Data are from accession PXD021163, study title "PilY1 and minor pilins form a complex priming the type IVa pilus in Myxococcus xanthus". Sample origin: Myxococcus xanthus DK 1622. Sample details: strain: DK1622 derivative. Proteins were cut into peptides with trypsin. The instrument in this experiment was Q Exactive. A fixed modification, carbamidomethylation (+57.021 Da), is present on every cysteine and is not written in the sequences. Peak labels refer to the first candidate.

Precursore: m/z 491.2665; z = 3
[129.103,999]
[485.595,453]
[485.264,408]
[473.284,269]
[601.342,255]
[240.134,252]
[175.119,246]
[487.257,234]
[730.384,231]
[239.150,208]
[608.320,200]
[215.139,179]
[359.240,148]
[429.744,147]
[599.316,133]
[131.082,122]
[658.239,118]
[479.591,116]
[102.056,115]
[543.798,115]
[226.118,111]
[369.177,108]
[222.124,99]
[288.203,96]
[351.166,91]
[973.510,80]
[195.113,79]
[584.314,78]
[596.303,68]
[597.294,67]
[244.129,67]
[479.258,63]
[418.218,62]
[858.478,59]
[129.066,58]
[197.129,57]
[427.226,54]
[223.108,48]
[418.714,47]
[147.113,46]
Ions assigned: 175.119 -> y1 +R, 288.203 -> y2 +L, 359.240 -> y3 +A, 473.284 -> y4 +N, 601.342 -> y5 +Q, 730.384 -> y6 +E, 858.478 -> y7 +K, 429.744 -> y7++, 973.510 -> y8 +D, 487.257 -> y8++, 543.798 -> y9++ +I, 608.320 -> y10++ +E, 584.314 -> y5-NH3, 599.316 -> y10-H2O++, 239.150 -> b2-H2O, 240.134 -> b2-NH3, 369.177 -> b3-NH3, 596.303 -> b5-H2O, 597.294 -> b5-NH3, 427.226 -> b7-H2O++, 485.264 -> parent-H2O+++, 485.595 -> parent-NH3+++, 244.129 -> internal DK, 102.056 -> immonium E
Best match: QKEIDKEQNALR, almost certain, 99%
PTMs: none; Theoretical neutral mass: 1470.7791 Da; Mass error: -0.9 ppm; Bonds covered: 10 of 11; Organism: Myxococcus xanthus; Measured neutral mass: 1470.778 Da